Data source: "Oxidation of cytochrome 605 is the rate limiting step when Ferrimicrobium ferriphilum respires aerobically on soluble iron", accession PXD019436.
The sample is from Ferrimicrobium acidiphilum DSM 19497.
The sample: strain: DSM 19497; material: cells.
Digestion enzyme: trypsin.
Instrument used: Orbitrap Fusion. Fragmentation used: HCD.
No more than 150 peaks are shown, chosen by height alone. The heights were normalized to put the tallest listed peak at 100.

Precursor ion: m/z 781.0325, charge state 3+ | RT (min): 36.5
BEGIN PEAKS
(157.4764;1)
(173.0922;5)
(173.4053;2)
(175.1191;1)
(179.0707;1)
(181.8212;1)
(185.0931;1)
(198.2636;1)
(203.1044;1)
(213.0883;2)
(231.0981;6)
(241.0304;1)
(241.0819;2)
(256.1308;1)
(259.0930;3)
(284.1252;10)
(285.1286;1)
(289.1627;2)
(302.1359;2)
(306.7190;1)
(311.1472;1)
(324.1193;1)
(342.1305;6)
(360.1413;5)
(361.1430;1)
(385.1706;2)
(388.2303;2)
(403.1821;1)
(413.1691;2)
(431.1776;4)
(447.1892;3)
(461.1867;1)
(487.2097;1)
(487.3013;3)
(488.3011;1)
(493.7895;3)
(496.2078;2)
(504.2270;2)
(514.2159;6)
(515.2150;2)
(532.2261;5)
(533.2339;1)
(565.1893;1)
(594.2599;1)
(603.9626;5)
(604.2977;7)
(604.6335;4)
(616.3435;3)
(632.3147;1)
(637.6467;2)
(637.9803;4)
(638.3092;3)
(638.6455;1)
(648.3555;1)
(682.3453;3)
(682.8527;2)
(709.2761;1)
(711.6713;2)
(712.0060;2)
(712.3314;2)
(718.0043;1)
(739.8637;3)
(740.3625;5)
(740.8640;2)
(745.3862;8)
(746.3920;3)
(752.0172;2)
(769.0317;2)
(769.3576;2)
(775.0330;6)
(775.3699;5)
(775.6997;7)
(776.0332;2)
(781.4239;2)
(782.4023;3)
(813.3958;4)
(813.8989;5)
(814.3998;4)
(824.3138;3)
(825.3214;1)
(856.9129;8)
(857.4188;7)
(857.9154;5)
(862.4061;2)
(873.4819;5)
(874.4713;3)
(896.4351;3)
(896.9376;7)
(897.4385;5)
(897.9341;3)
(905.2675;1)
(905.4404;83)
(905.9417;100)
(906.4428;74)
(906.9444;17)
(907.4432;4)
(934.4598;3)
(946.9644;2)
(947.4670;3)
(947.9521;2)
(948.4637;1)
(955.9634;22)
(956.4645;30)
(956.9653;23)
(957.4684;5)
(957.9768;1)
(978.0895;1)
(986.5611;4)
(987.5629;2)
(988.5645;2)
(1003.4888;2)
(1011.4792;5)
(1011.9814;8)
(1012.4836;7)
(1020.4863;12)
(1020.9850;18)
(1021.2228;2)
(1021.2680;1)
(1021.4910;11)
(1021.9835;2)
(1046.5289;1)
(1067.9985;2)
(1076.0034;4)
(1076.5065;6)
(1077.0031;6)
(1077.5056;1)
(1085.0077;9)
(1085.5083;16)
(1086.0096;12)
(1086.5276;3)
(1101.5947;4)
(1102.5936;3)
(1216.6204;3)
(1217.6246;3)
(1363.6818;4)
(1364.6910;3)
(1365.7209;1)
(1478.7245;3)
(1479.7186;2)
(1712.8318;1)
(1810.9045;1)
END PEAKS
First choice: ATQ[+0.9840]ETPSFDFDDLKQ[+0.9840]EVVNR 99%
Modified residues: deamidation on Q3 and deamidation on Q15
Molecular formula: C101H153N25O39
Monoisotopic mass: 2340.0758 Da
Intensity explained: 84%
Backbone bonds with an ion: 18 of 19
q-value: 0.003
Source protein: Uncharacterized protein (FEAC_02510, A0A0D8FY44)
Taxon: Ferrimicrobium acidiphilum
Neutral mass: 2340.076 Da
Matched peaks: 905.9417 y15(2+) 13C | 905.4404 y15(2+) | 906.4428 y15(2+) 13C2 | 956.4645 y16(2+) 13C | 956.9653 y16(2+) 13C2 | 955.9634 y16(2+) | 1020.9850 y17(2+) 13C | 906.9444 y15(2+) 13C3 | 1085.5083 y18(2+) 13C | 1020.4863 y17(2+) | 1086.0096 y18(2+) 13C2 | 1021.4910 y17(2+) 13C2 | 284.1252 b3-H2O | 1085.0077 y18(2+) | 856.9129 y14(2+) | 745.3862 y6 | 1011.9814 y17-H2O(2+) 13C | 857.4188 y14(2+) 13C | 775.6997 prec-H2O(3+) 13C2 | 1012.4836 y17-H2O(2+) 13C2 | 514.2159 b5-H2O | 231.0981 internal TQ[+0.9840] | 775.0330 prec-H2O(3+) | 1076.5065 y18-H2O(2+) 13C | 1077.0031 y18-H2O(2+) 13C2 | 342.1305 internal TQ[+0.9840]E-H2O | 1011.4792 y17-H2O(2+) | 857.9154 y14(2+) 13C2 | 775.3699 prec-H2O(3+) 13C | 360.1413 internal TQ[+0.9840]E | 532.2261 b5 | 873.4819 y7 | 957.4684 y16(2+) 13C3 | 173.0922 b2 | 813.8989 y13(2+) 13C | 813.3958 y13(2+) | 814.3998 y13(2+) 13C2 | 986.5611 y8 | 431.1776 b4 | 1076.0034 y18-H2O(2+) | 1363.6818 y11 | 1101.5947 y9 | 1364.6910 y11 13C | 447.1892 internal PSFD | 616.3435 y5 | 1216.6204 y10 | 259.0930 internal Q[+0.9840]E | 896.4351 y15-H2O(2+) | 947.4670 y16-H2O(2+) 13C | 682.3453 y11(2+) | 739.8637 y12(2+) | 746.3920 y6 13C | 1102.5936 y9 13C | 1217.6246 y10 13C | 493.7895 y8(2+) | 487.3013 y4 | 1478.7245 y12 | 302.1359 b3 | 413.1691 b4-H2O | 213.0883 internal TQ[+0.9840]-H2O | 515.2150 b5-H2O 13C | 987.5629 y8 13C | 946.9644 y16-H2O(2+) | 1479.7186 y12 13C | 289.1627 y2 | 241.0819 internal Q[+0.9840]E-H2O | 682.8527 y11(2+) 13C | 776.0332 prec-H2O(3+) 13C3 | 388.2303 y3 | 988.5645 y8 13C2 | 461.1867 internal TQ[+0.9840]ET | 1712.8318 y14 | 594.2599 internal PSFDF | 1077.5056 y18-H2O(2+) 13C3 | 533.2339 b5 13C | 361.1430 internal TQ[+0.9840]E 13C | 185.0931 internal PS | 403.1821 a4 | 285.1286 b3-H2O 13C | 203.1044 internal TQ[+0.9840]-CO | 488.3011 y4 13C | 175.1191 y1